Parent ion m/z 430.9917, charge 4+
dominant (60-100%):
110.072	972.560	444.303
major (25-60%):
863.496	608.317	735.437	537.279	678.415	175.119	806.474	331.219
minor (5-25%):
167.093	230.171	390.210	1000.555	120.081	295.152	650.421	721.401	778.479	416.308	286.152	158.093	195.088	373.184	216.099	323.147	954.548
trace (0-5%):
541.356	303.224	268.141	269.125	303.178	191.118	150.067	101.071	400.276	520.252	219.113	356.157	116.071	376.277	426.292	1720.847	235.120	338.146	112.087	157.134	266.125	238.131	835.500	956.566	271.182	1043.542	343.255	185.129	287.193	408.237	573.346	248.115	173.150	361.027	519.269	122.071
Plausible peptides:
1) (tmt)-TLPHGAGHLAFSQR | very strong, 99%
Mass error: +0.3 ppm; Intensity explained: 91%; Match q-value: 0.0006; Residues whose order the peaks leave open: none
Marked peaks:
mz,ion
101.071,Q immonium
110.072,H immonium
112.087,R-NH3 immonium
120.081,F immonium
157.134,internal LA-CO
158.093,y1-NH3
167.093,internal HG-CO
175.119,y1
185.129,internal LA
191.118,internal AF-CO
195.088,internal HG
216.099,internal SQ
219.113,internal AF
230.171,cleaved tag
235.120,internal PH
266.125,internal HGA
286.152,y2-NH3
303.178,y2
303.224,a1
323.147,internal HGAG
331.219,b1
373.184,y3-NH3
390.210,y3
416.308,a2
426.292,b2-H2O
444.303,b2
519.269,y4-H2O
520.252,y4-NH3
537.279,y4
541.356,b3
608.317,y5
650.421,a4
678.415,b4
721.401,y6
735.437,b5
778.479,a6
806.474,b6
835.500,a7
863.496,b7
972.560,a8
1000.555,b8
1043.542,y10

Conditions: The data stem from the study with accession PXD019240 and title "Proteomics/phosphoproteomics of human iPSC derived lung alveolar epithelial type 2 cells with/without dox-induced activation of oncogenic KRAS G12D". Organism of origin: Homo sapiens. Conditions of this sample: strain: iPSC line with NKX2-1 GFP and SFTPC tdTomato reporters; material: iPSC-derived alveolar epithelial type 2 cells; genotype: doxycycline-inducible KRAS G12D in AAVS1; extract: whole proteome; tmt mix: doxycycline vs vehicle. The peptides result from digestion with trypsin. Instrument: Q Exactive HF-X. Charge deconvolution was applied to those fragments whose charge was readable.